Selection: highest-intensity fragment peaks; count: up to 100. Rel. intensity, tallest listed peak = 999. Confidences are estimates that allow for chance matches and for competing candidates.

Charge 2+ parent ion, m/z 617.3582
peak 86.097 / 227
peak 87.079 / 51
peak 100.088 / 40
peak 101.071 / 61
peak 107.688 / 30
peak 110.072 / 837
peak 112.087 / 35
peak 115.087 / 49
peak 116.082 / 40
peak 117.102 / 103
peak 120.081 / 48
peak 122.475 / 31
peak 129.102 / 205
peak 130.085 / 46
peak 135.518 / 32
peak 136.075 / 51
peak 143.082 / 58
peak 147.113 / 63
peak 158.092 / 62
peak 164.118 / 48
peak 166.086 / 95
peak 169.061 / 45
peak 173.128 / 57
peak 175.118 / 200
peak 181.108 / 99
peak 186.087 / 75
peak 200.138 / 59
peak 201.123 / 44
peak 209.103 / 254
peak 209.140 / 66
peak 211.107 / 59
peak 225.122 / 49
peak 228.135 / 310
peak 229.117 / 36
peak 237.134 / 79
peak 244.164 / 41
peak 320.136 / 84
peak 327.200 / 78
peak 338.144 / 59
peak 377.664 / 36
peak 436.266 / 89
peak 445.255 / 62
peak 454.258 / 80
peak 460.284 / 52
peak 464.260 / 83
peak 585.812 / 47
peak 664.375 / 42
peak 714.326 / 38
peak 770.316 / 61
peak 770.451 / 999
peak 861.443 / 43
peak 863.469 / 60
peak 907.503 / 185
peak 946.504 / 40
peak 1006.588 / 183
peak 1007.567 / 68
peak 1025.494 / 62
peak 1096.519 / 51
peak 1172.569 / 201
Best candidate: VQVHPIQSGLR (prob. 99%)
Calculated mass: 1232.6990 Da | Mass error: +2.3 ppm | Explained intensity: 59% | Bond coverage: 6 of 10 | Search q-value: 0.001 | Protein's organism: Pseudoramibacter alactolyticus
Ion assignments: 86.097 (imm L/I), 101.071 (imm Q), 110.072 (imm H), 112.087 (imm R-17), 158.092 (y1-17), 175.118 (y1), 200.138 (a2), 209.140 (int VH-28), 211.107 (b2-17), 228.135 (b2), 237.134 (int VH), 327.200 (b3), 436.266 (a4), 445.255 (b8(2+)), 454.258 (y8(2+)), 464.260 (b4), 770.451 (y7), 907.503 (y8), 946.504 (b9), 1006.588 (y9)

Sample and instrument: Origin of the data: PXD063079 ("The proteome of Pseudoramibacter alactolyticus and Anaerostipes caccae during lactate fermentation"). The study's record names Anaerostipes caccae and Pseudoramibacter alactolyticus. Protein cleavage by trypsin. Spectra from Q Exactive, fragmentation method HCD.